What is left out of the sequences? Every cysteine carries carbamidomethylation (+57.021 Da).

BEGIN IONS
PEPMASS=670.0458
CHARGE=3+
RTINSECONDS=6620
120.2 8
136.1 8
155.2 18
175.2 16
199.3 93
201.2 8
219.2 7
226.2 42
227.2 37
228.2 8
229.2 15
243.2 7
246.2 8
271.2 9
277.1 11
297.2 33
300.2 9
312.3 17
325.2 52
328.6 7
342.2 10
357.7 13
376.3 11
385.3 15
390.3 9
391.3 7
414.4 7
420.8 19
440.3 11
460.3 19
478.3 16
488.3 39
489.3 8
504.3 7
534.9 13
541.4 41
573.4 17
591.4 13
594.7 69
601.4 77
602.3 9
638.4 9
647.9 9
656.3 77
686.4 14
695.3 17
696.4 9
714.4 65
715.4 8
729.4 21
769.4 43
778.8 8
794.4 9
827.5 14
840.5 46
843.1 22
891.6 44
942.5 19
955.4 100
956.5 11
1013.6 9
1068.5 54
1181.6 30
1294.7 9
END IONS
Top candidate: LLPGAVYLLIDAIDTQHR [99%]
Modifications: none
Mass error: +0.1 ppm
Matched intensity: 63%
Bonds covered: 15 of 17
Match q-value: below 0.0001
Measured neutral mass: 2007.116 Da
Fragment ions: 136.1 Y immonium, 175.2 y1, 199.3 a2, 271.2 y4++, 312.3 y2, 328.6 y5++, 385.3 y6++, 414.4 b8++, 420.8 y7++, 440.3 y3, 478.3 y8++, 534.9 y9++, 541.4 y4, 591.4 y10++, 594.7 y16+++, 638.4 y5-H2O, 647.9 y11++, 656.3 y5, 686.4 a7, 714.4 b7, 715.4 b7 M+1, 729.4 y12++, 769.4 y6, 778.8 y13++, 827.5 b8, 840.5 y7, 843.1 y15++, 891.6 y16++, 955.4 y8, 956.5 y8 M+1, 1068.5 y9, 1181.6 y10, 1294.7 y11

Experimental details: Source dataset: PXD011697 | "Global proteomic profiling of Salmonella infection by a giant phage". The digestion used trypsin. Data were collected on Orbitrap Fusion Lumos. Low-resolution MS/MS; allow 0.5 m/z on fragment masses.